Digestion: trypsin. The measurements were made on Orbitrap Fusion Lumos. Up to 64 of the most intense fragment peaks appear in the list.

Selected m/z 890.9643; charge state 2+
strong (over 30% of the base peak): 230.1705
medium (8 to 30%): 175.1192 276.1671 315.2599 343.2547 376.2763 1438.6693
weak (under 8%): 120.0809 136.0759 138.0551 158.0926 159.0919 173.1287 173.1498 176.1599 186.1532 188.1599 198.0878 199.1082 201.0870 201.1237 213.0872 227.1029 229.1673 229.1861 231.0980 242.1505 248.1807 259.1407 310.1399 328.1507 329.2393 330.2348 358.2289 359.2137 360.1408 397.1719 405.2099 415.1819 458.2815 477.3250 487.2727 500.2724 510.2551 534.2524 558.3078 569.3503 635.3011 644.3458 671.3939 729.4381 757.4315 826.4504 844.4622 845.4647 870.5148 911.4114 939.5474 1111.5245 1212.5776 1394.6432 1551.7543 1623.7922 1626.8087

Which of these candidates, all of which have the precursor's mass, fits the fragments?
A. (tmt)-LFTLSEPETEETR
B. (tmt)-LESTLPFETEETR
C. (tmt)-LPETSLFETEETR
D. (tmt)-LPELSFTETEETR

(tmt)-LPETSLFETEETR, option C.

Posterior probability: 0.99
Fragment annotation: 175.1192: y1, 276.1671: y2, 405.2099: y3, 534.2524: y4, 635.3011: y5, 911.4114: y7, 1111.5245: y9, 1212.5776: y10, 1438.6693: y12, 343.2547: b1, 569.3503: b3, 757.4315: b5, 870.5148: b6, 158.0926: y1-NH3, 259.1407: y2-NH3, 315.2599: a1, 729.4381: a5, 310.1399: internal-PET-H2O, 328.1507: internal-PET, 360.1408: internal-ETE, 415.1819: internal-PETS, 120.0809: imm(F), 230.1705: intact tag